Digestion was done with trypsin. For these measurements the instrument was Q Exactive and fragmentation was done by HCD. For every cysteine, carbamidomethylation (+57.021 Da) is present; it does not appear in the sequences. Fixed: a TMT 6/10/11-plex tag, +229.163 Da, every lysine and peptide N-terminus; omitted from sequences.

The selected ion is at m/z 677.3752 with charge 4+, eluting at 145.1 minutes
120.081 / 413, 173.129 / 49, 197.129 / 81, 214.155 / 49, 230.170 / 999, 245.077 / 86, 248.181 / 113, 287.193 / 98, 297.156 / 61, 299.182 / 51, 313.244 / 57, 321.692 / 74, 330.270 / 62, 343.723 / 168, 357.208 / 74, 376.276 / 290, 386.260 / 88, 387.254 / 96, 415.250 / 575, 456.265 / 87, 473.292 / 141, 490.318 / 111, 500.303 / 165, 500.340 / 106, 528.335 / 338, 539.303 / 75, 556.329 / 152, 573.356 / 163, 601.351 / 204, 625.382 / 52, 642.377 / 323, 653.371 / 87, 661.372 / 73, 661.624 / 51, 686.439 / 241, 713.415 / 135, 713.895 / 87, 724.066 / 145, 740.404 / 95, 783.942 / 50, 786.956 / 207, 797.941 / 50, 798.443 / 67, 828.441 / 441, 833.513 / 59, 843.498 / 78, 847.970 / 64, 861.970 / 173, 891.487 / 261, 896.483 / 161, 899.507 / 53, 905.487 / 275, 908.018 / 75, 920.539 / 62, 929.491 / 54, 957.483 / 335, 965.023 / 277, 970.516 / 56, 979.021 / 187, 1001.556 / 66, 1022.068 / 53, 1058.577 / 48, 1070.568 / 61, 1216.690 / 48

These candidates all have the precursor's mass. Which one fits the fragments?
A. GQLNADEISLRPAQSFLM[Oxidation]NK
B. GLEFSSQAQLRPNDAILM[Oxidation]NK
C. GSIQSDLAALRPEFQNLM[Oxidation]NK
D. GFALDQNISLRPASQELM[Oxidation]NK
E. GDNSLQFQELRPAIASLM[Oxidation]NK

Answer: A
Matched fragment ions of the b and y series: 15 for A, 4 for B, 5 for C, 4 for D and 4 for E.

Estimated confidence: probable
Annotated peaks:
- imm(F), 120.081
- cleaved tag, 230.170
- int DE, 245.077
- b1, 287.193
- int PAQ, 297.156
- y1, 376.276
- a2, 387.254
- b2, 415.250
- y2-NH3, 473.292
- y2, 490.318
- a3, 500.340
- b3, 528.335
- y3-CH4SO, 573.356
- b4, 642.377
- prec-CH4SO++++, 661.372
- prec-CH4SO++++ isotope, 661.624
- y4-CH4SO, 686.439
- b5, 713.415
- b11++, 713.895
- b13++, 797.941
- b13++ isotope, 798.443
- b6, 828.441
- y5-CH4SO, 833.513
- b14++, 861.970
- b15-H2O++, 896.483
- b15++, 905.487
- y6-CH4SO, 920.539
- a7, 929.491
- b7, 957.483
- b16-NH3++, 970.516
- b16++, 979.021
- b8, 1070.568
- y9-CH4SO, 1216.690